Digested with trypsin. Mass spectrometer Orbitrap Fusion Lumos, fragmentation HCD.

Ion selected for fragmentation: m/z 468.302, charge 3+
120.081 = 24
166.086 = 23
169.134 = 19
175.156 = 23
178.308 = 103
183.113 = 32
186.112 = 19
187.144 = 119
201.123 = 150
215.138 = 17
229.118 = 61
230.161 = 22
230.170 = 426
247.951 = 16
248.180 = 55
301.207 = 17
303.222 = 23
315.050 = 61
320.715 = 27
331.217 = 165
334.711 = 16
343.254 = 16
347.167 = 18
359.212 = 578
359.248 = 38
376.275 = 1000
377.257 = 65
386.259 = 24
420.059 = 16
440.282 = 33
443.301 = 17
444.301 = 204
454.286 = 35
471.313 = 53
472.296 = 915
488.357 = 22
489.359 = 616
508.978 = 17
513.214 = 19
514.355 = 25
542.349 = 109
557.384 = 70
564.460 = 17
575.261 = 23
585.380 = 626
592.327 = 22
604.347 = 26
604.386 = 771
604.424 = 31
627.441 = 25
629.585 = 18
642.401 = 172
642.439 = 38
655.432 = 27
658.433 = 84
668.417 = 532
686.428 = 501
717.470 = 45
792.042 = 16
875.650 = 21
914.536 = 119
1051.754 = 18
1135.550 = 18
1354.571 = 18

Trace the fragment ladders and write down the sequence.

The precursor at m/z 468.302 with charge 3+ has a neutral mass of 1401.884 Da.

y series (read from the C-terminus; start 19.018, water plus a proton):
y1 376.275: +357.257 = K(+229.16)
y2 489.359: +113.084 = L/I
y3 604.386: +115.027 = D
y4 717.470: +113.084 = L/I
Last y -> MH+ (whole peptide): 685.42 = residues left unassigned

The b series goes from the N-terminus, and its starting value is a proton (1.007):
b1 359.212: +358.205 = E with the terminal +229.16
b2 472.296: +113.084 = L/I
b3 585.380: +113.084 = L/I
b4 686.428: +101.048 = T
b6 914.536: +228.108 = a gap that may be D + L/I, or E + V, or M + P (this step gives no order)
MH+ less water exceeds the last b ion by 470.34, corresponding to a gap that may be K(+229.16) + L/I (this step gives no order)

The match is the peptide [+229.1629]-EILTIDLK[+229.1629]. Its calculated mass is 1401.885 Da. The masses do not tell L from I, so that choice is not read from the ladders.

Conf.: 99%
Identified fragments: 187.144 LT-CO internal | 201.123 ID-CO internal | 215.138 LT internal | 229.118 ID internal | 230.170 cleaved tag | 331.217 a1 | 359.212 b1 | 359.248 y1-NH3 | 376.275 y1 | 444.301 a2 | 454.286 b2-H2O | 472.296 b2 | 489.359 y2 | 557.384 a3 | 585.380 b3 | 604.386 y3 | 658.433 a4 | 668.417 b4-H2O | 686.428 b4 | 717.470 y4 | 914.536 b6